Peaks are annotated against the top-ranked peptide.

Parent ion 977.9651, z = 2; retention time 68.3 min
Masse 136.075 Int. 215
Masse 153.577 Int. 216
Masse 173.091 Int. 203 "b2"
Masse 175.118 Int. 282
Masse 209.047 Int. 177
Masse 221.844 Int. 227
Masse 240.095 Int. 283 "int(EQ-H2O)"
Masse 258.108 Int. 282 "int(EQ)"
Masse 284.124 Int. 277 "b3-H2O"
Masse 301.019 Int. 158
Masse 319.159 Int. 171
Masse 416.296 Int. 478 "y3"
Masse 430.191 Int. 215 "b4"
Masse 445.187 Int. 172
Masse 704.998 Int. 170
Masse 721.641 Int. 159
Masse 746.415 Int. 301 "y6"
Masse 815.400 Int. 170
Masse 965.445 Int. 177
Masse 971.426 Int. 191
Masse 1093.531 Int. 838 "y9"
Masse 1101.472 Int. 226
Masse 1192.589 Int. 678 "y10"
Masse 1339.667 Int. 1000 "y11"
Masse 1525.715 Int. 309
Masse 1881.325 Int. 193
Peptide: ATEQWFVSMETNDLRK
Assignment confidence: probable
Modified residues: none; Molecular formula: C85H131N23O28S; Calculated mass: 1953.9255 Da; Error: -5.0 ppm; Matched intensity: 59%; Protein match: Isoleucine--tRNA ligase (ileS, A0A0K2G8W7); Neutral mass: 1953.916 Da

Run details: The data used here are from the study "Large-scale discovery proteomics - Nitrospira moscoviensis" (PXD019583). Material from Nitrospira moscoviensis was analysed. Conditions of this sample: run type: fraction series; strain: M-1; genome: NZ_CP011801.1; material: cells; medium: NOB mineral salts medium with nitrite; setting: membrane bioreactor, steady state; extract: soluble protein fraction, high pH reversed-phase fractionated; fraction: high pH fraction 6. Digestion enzyme: trypsin. The instrument used was Q Exactive.